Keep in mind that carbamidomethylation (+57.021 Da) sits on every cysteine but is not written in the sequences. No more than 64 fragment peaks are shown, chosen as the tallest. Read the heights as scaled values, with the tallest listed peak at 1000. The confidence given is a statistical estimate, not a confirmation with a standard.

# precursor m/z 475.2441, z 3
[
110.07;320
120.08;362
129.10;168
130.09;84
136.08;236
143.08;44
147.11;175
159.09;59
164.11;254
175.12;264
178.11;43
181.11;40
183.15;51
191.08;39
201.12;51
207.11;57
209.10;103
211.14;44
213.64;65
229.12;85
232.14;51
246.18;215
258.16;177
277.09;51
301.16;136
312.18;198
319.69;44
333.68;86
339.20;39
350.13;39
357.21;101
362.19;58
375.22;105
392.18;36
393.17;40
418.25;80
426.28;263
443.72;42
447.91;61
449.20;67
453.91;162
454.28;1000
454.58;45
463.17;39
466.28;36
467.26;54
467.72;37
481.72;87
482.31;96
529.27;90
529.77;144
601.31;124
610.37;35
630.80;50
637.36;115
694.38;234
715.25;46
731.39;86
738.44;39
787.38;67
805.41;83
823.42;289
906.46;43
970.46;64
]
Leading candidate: RTPVM[Oxidation]EGYVEVK - secure, 99%
PTMs: oxidation on M5 | Formula: C62H102N16O20S | Calculated monoisotopic mass: 1422.7177 Da | Mass error: -5.1 ppm | Protein's organism: Homo sapiens
Fragment annotation: 454.28 [b4]; 823.42 [y7]; 426.28 [a4]; 136.08 [immonium Y]; 694.38 [y6]; 246.18 [y2]; 258.16 [b2]; 147.11 [y1]; 129.10 [y1-18]; 453.91 [parent-64^3]; 301.16 [b5^2]; 601.31 [b5]; 637.36 [y5]; 375.22 [y3]; 357.21 [y3-18]; 229.12 [int(VE)]; 130.09 [y1-17]; 805.41 [y7-18]; 449.20 [int(EGYV)]; 787.38 [b7]; 970.46 [y8]; 277.09 [int(M[Oxidation]E)]; 201.12 [int(VE-28)]; 630.80 [b11-17^2]; 906.46 [y8-64]; 178.11 [b3^2]; 350.13 [int(EGY)]; 392.18 [int(YVE)]

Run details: Material from Homo sapiens was analysed. The enzyme used for digestion was trypsin. The technique used to fragment the peptides was HCD.